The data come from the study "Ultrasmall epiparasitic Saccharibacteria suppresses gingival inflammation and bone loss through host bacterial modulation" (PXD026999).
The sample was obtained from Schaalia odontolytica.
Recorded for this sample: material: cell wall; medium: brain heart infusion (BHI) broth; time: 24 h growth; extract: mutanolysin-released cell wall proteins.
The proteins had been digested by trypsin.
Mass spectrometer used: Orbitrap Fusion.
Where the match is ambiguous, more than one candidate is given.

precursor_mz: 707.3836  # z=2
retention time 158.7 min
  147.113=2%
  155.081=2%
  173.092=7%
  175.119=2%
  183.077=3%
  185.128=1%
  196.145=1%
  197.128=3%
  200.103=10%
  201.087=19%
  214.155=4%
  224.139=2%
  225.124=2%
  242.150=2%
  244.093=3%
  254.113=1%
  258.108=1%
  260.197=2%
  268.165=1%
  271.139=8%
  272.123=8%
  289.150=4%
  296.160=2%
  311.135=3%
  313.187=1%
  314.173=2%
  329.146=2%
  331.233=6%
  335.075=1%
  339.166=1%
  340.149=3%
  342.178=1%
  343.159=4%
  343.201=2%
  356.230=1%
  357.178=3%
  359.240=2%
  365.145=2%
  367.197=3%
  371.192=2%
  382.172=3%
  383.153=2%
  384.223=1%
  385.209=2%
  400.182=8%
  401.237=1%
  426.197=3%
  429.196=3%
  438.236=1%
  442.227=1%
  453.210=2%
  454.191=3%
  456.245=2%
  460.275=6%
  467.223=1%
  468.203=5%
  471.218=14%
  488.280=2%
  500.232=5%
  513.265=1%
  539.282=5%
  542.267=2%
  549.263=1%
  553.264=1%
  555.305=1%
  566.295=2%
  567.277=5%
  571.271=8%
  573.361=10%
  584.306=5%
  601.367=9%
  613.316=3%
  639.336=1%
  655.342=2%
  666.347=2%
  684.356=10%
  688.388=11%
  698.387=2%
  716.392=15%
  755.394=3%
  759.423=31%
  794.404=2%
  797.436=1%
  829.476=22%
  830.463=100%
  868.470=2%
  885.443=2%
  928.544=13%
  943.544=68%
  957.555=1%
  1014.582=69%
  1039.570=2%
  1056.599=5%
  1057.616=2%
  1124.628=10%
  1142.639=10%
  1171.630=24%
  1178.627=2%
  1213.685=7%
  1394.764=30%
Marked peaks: y1 = 147.113; y2 = 260.197; y3 = 331.233; y4 = 460.275; y5 = 573.361; y6 = 688.388; y7 = 759.423; y8 = 830.463; y9 = 943.544; y10 = 1014.582; y11 = 1142.639; y12 = 1213.685; b2 = 201.087; b3 = 272.123; b4 = 400.182; b5 = 471.218; b6 = 584.306; b7 = 655.342; y11-H2O = 1124.628; b2-H2O = 183.077; b3-H2O = 254.113; b4-H2O = 382.172; b4-NH3 = 383.153; b5-H2O = 453.210; b5-NH3 = 454.191; b6-H2O = 566.295; b6-NH3 = 567.277; a2 = 173.092; int AI = 185.128; int AQ = 200.103; int AAD = 258.108; int AQA = 271.139; int IEA-H2O = 296.160; int EAQ-H2O = 311.135; int QAI = 313.187; int IEA = 314.173; int EAQ = 329.146; int IAAD = 371.192; int AQAI = 384.223; int ADIE = 429.196
ID: AEAQAIAADIEALK
Conf.: 99%
Mods: none; Molecular formula: C61H104N16O22; Precursor error: +1.1 ppm; Bond coverage: 12 of 13; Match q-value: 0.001; Neutral mass: 1412.753 Da; Order not fixed by the main ion series: A1-E2